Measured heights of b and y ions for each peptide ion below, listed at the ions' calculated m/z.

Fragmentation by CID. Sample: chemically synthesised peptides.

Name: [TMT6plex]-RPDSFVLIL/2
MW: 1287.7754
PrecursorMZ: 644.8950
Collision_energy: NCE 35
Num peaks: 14
245.186 20 y2
343.195 10 b4++
386.271 10 b1
416.729 40 b5++
457.338 10 y4
466.264 240 b6++
522.806 999 b7++
579.348 889 b8++
598.351 110 b3
832.451 20 b5
903.519 20 y8
931.520 90 b6
1044.604 200 b7
1157.688 10 b8

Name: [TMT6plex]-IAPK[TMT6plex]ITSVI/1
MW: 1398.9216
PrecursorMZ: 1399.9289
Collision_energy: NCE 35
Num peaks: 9
414.291 30 b2
868.602 360 b4
889.592 20 y6
981.686 420 b5
986.645 999 y7
1057.682 629 y8
1082.734 270 b6
1169.766 410 b7
1268.834 919 b8

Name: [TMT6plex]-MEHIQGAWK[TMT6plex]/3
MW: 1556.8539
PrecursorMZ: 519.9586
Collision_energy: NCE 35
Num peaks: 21
281.681 30 y2++
314.160 190 b3++
370.702 190 b4++
376.276 420 y1
409.740 100 y5++
434.731 999 b5++
463.242 559 b6++
466.282 180 y6++
490.253 100 b2
498.760 949 b7++
534.811 30 y7++
562.355 639 y2
591.800 180 b8++
599.333 30 y8++
627.312 589 b3
633.392 150 y3
690.414 699 y4
740.396 400 b4
818.472 140 y5
868.455 20 b5
996.513 10 b7

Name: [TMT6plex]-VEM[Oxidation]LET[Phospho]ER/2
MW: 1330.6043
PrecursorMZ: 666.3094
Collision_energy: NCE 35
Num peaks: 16
304.162 999 y2
307.613 10 y4++
329.239 160 b1
437.672 10 y6++
458.281 270 b2
485.176 120 y3
502.194 80 y7++
605.317 180 b3
614.218 30 y4
718.401 30 b4
727.302 90 y5
847.443 410 b5
874.338 150 y6
1003.380 80 y7
1028.457 20 b6
1157.500 170 b7

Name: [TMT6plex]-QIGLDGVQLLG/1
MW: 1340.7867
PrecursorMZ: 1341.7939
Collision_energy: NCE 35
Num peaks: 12
471.313 70 b2
528.334 70 b3
586.356 10 y6
641.418 80 b4
756.445 999 b5
813.467 170 b6
814.467 10 y8
912.535 330 b7
984.572 20 y10
1040.594 440 b8
1153.678 609 b9
1266.762 839 b10

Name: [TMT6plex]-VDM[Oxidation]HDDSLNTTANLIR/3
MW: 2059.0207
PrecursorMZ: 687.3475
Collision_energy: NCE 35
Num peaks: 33
288.203 30 y2
329.239 20 b1
364.684 40 b4++
401.287 30 y3
422.197 180 b5++
444.266 360 b2
479.711 280 b6++
515.330 200 y4
523.227 370 b7++
579.769 90 b8++
586.367 170 y5
591.301 40 b3
636.790 470 b9++
666.841 999 y12++
728.360 80 b4
735.371 30 y13++
737.838 20 b11++
773.356 30 b12++
788.462 240 y7
808.888 250 y14++
830.378 60 b13++
843.387 50 b5
866.402 20 y15++
886.920 90 b14++
902.505 400 y8
943.462 100 b15++
958.414 20 b6
1015.589 70 y9
1045.446 10 b7
1102.621 70 y10
1158.530 20 b8
1217.648 70 y11
1332.675 30 y12

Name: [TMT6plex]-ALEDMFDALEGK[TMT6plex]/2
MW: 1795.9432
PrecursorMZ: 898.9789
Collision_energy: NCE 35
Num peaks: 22
301.207 120 b1
376.276 50 y1
414.291 120 b2
433.297 470 y2
543.334 240 b3
562.340 230 y3
658.361 979 b4
675.424 140 y4
746.461 999 y5
789.401 200 b5
861.488 210 y6
936.470 140 b6
1008.556 180 y7
1051.497 949 b7
1122.534 200 b8
1139.597 739 y8
1235.618 190 b9
1254.624 230 y9
1364.661 340 b10
1383.666 150 y10
1421.682 50 b11
1496.750 150 y11

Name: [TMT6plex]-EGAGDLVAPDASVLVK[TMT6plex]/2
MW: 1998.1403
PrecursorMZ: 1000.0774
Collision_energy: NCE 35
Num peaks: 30
359.213 91 b1
376.276 981 y1
416.234 54 b2
475.344 109 y2
487.271 73 b3
544.293 36 b4
588.428 200 y3
659.320 999 b5
670.921 54 y11++
687.497 54 y4
772.404 418 b6
774.529 91 y5
845.566 563 y6
871.472 690 b7
942.509 799 b8
960.593 54 y7
1039.562 36 b9
1057.646 745 y8
1128.683 545 y9
1154.589 327 b10
1225.626 36 b11
1227.751 200 y10
1312.658 36 b12
1340.835 436 y11
1411.727 54 b13
1455.862 18 y12
1512.883 54 y13
1524.811 73 b14
1623.879 109 b15
1640.942 54 y15

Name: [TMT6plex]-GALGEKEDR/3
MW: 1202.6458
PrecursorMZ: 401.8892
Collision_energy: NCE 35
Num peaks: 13
175.119 500 y1
274.145 250 y4++
290.146 500 y2
358.229 750 b2
367.177 500 y6++
393.240 999 b6++
419.188 750 y3
457.761 500 b7++
471.313 750 b3
515.274 750 b8++
528.334 500 b4
547.283 500 y4
657.377 750 b5

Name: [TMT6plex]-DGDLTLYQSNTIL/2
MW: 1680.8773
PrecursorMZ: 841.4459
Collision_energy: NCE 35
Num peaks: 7
402.219 200 b2
517.246 200 b3
630.330 400 b4
675.367 400 y6
731.377 600 b5
1007.525 999 b7
1135.583 600 b8

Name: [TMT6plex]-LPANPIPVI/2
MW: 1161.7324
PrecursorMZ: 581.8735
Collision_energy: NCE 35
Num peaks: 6
328.223 679 y3
343.254 10 b1
538.360 40 y5
625.387 60 b4
820.493 10 y8
835.524 999 b6